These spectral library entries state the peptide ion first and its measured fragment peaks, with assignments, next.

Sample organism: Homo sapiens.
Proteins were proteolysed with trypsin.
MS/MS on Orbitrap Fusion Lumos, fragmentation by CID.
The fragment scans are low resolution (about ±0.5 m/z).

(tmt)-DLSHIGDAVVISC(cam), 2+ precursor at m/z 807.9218
[266.1,0.04] = y2
[345.2,0.01] = b1
[379.2,0.03] = y3
[478.3,0.04] = y4
[484.3,0.07] = b7(2+)
[505.8,0.01]
[519.8,0.22] = b8(2+)
[545.4,0.02] = b3
[555.4,0.12]
[560.4,0.02]
[569.4,0.55] = b9(2+)
[604.8,0.06]
[609.9,0.02] = b10-H2O(2+)
[618.9,1.00] = b10(2+)
[661.5,0.05]
[668.6,0.01]
[675.5,0.47] = b11(2+)
[682.5,0.06] = b4
[705.0,0.01]
[710.0,0.21] = b12-H2O(2+)
[718.9,0.19] = b12(2+)
[775.9,0.04]
[786.6,0.01]
[789.9,0.06]
[795.5,0.06] = b5
[799.0,0.03] = parent-H2O(2+)
[933.6,0.01] = y9
[967.5,0.06] = b7
[1038.7,0.05] = b8
[1070.6,0.01] = y10
[1137.7,0.19] = b9
[1236.7,0.16] = b10
[1270.7,0.01] = y12
[1349.8,0.06] = b11
Confidence: 99%

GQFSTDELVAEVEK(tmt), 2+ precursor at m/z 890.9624
[376.3,0.27] = y1
[473.3,0.08]
[505.4,0.40] = y2
[539.4,0.05]
[604.5,0.41] = y3
[620.4,0.06]
[621.5,0.05]
[659.6,0.04]
[668.6,0.09]
[715.5,0.05] = y4-H2O
[731.6,0.04]
[733.5,0.42] = y4
[747.4,0.06] = b7-H2O
[765.3,0.05] = b7
[792.4,0.05]
[796.2,0.06]
[798.5,0.07] = y12(2+)
[804.5,1.00] = y5
[805.5,0.05] = y5 M+1
[842.5,0.06]
[845.2,0.06]
[845.8,0.03]
[850.5,0.08] = a8
[859.0,0.22]
[860.4,0.06] = b8-H2O
[861.3,0.05]
[864.0,0.04]
[870.5,0.03]
[873.0,0.09]
[878.5,0.08] = b8
[903.6,0.36] = y6
[925.3,0.04]
[926.2,0.04]
[941.6,0.08]
[959.5,0.15] = b9-H2O
[960.5,0.06]
[961.5,0.04]
[962.8,0.04]
[963.6,0.04]
[967.3,0.09]
[976.4,0.10]
[977.6,0.41] = b9
[981.5,0.04]
[994.5,0.04]
[1012.2,0.05]
[1016.8,0.27] = y7
[1017.7,0.06] = y7 M+1
[1025.8,0.11]
[1030.6,0.08] = b10-H2O
[1048.6,0.22] = b10
[1091.6,0.05]
[1099.6,0.12]
[1100.6,0.04]
[1145.7,0.08] = y8
[1177.6,0.24] = b11
[1242.7,0.05] = y9-H2O
[1258.6,0.06] = b12-H2O
[1260.8,0.09] = y9
[1276.7,0.29] = b12
[1335.8,0.09]
[1336.7,0.05]
[1361.9,0.05] = y10
[1405.7,0.21] = b13
[1448.9,0.07] = y11
Confidence: 99%